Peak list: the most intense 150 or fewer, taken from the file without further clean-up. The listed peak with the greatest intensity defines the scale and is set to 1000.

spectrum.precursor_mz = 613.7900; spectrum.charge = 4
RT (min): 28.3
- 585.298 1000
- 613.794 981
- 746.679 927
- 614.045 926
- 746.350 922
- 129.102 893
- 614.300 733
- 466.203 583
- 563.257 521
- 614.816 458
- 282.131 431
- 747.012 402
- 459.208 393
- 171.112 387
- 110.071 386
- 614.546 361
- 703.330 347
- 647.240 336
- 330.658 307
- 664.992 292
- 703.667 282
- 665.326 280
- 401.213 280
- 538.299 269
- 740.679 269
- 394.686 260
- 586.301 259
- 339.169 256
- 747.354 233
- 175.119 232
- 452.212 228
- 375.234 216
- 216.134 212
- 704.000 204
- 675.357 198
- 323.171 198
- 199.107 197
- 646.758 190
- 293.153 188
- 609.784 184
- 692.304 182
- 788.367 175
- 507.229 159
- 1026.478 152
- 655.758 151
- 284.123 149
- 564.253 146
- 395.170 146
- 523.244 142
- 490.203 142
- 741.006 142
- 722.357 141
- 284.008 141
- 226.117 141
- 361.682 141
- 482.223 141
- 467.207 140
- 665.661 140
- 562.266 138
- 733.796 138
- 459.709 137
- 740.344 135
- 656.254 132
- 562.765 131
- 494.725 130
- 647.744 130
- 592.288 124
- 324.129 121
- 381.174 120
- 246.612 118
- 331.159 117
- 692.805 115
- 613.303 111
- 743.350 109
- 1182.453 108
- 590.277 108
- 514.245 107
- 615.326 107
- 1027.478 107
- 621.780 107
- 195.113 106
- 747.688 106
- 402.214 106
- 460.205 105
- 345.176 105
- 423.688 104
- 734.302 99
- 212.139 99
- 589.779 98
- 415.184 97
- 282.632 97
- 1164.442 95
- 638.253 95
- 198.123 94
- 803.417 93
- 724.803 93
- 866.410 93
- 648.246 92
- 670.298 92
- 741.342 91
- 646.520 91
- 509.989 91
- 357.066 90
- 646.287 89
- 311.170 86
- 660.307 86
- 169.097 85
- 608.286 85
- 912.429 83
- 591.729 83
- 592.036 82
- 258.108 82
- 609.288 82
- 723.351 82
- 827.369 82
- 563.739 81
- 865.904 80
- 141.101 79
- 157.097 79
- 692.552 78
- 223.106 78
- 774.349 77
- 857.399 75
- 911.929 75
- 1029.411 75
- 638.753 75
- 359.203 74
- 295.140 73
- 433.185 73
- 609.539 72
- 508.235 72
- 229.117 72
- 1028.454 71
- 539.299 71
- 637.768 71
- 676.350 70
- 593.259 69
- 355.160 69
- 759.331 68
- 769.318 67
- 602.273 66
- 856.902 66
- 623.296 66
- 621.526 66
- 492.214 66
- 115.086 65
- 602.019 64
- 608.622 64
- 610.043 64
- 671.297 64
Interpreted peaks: 175.119 -> y(1) +R, 359.203 -> y(3) +SP, 585.298 -> y(5) +PE, 293.153 -> y(5)²⁺, 722.357 -> y(6) +H, 361.682 -> y(6)²⁺, 589.779 -> y(11)²⁺, 911.929 -> y(16)²⁺, 608.286 -> y(16)³⁺, 664.992 -> y(18)³⁺ +GL, 703.330 -> y(19)³⁺ +D, 746.350 -> y(20)³⁺ +E, 592.036 -> y(21)⁴⁺ +K, 216.134 -> b(2) +SK, 345.176 -> b(3) +E, 460.205 -> b(4) +D, 865.904 -> b(16)²⁺, 623.296 -> b(17)³⁺ +H, 198.123 -> b(2)-H2O, 199.107 -> b(2)-NH3, 856.902 -> b(16)-H2O²⁺, 609.539 -> prec-NH3⁴⁺, 613.794 -> prec⁴⁺, 415.184 -> internal EDGL, 110.071 -> Imm-H, 586.301 -> y(5) iso1, 590.277 -> y(11)²⁺ iso1, 592.288 -> y(21)⁴⁺ iso1, 608.622 -> y(16)³⁺ iso1, 614.045 -> prec⁴⁺ iso1, 614.300 -> prec⁴⁺ iso2, 614.546 -> prec⁴⁺ iso3, 665.326 -> y(18)³⁺ iso1, 665.661 -> y(18)³⁺ iso2, 703.667 -> y(19)³⁺ iso1, 704.000 -> y(19)³⁺ iso2, 746.679 -> y(20)³⁺ iso1, 747.012 -> y(20)³⁺ iso2, 747.354 -> y(20)³⁺ iso3, 857.399 -> b(16)-H2O²⁺ iso1, 866.410 -> b(16)²⁺ iso1, 912.429 -> y(16)²⁺ iso1
Match: SKEDGLWTRNSPGSSQHPESPR
Probability correct: 0.90
Precursor mass error: -8.9 ppm
Cleavages seen: 10 of 21
From protein: LBH domain-containing protein 1 (LBHD1, Q9BQE6)
Taxon: Homo sapiens

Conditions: The analysed material came from Homo sapiens. Digestion: trypsin. These are HCD spectra.